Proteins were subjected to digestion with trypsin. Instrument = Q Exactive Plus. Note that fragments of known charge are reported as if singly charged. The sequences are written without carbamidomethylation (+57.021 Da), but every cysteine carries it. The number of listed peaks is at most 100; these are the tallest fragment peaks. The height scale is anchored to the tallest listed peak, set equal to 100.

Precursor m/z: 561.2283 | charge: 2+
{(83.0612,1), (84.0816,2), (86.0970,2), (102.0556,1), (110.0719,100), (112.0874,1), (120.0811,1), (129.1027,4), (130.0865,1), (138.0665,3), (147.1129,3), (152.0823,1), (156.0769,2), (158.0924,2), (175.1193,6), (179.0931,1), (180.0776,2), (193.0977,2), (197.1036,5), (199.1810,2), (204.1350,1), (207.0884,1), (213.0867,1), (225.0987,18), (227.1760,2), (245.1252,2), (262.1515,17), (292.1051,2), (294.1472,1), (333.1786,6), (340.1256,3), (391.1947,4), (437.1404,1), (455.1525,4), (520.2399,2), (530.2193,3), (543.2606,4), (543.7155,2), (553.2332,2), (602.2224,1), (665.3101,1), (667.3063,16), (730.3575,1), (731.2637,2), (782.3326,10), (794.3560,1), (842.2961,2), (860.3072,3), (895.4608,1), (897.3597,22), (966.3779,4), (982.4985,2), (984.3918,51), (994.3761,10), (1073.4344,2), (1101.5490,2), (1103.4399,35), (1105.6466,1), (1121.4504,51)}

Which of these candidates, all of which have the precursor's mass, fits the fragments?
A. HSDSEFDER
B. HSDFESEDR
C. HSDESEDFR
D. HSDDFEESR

Answer: D

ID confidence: confident
Identified fragments: 102.0556 -> imm. E; 110.0719 -> imm. H; 112.0874 -> imm. R-NH3; 120.0811 -> imm. F; 158.0924 -> y1-NH3; 175.1193 -> y1; 197.1036 -> a2; 207.0884 -> b2-H2O; 225.0987 -> b2; 245.1252 -> y2-NH3; 262.1515 -> y2; 340.1256 -> b3; 391.1947 -> y3; 437.1404 -> b4-H2O; 455.1525 -> b4; 520.2399 -> y4; 602.2224 -> b5; 667.3063 -> y5; 731.2637 -> b6; 782.3326 -> y6; 842.2961 -> b7-H2O; 860.3072 -> b7; 897.3597 -> y7; 966.3779 -> y8-H2O; 984.3918 -> y8; 1121.4504 -> prec